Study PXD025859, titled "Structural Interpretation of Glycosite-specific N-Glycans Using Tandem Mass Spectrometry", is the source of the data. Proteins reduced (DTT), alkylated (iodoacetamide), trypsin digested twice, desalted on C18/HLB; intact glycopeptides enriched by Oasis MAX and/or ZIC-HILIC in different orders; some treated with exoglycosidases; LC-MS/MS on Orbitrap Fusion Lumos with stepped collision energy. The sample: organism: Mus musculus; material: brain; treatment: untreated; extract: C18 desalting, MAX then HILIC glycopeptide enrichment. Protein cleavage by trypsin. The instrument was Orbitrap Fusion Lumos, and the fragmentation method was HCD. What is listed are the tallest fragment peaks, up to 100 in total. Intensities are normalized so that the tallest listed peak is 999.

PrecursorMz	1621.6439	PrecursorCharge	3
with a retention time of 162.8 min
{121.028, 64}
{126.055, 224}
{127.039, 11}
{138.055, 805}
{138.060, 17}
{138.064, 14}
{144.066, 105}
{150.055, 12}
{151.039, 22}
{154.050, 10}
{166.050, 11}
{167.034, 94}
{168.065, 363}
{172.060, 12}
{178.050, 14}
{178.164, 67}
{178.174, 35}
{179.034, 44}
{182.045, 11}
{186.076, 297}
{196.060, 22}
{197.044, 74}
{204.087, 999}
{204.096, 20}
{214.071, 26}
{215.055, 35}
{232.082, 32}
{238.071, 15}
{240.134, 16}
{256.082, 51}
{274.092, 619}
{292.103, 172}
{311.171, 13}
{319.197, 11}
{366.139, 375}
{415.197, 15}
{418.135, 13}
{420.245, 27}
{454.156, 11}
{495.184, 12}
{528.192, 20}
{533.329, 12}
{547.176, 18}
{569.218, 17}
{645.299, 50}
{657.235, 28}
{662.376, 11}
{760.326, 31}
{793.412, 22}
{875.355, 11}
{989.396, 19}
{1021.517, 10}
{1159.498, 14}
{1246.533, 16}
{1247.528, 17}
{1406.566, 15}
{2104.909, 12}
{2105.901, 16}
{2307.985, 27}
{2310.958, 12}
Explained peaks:
- 645.299: y5
- 760.326: y6
- 875.355: y7
- 989.396: y8
- 1159.498: y10
- 1246.533: y11
- 1406.566: y12
- 415.197: b3
- 138.055: oxonium HexNAc fragment
- 144.066: oxonium HexNAc fragment
- 168.065: oxonium HexNAc-2H2O
- 186.076: oxonium HexNAc-H2O
- 204.087: oxonium HexNAc
- 274.092: oxonium NeuAc-H2O
- 292.103: oxonium NeuAc
- 366.139: oxonium HexHexNAc
- 528.192: oxonium Hex2HexNAc
- 657.235: oxonium HexHexNAcNeuAc
- 2104.909: Y0
- 2307.985: Y1
- 1247.528: y11 M+1
- 2105.901: Y0 M+1
Rank 1: LDWLGNC[+57.0215]SGLNDDSYGYR carrying about 2758 Da of N-glycan of unsettled composition (very likely)
Precursor neutral mass: 4861.910 Da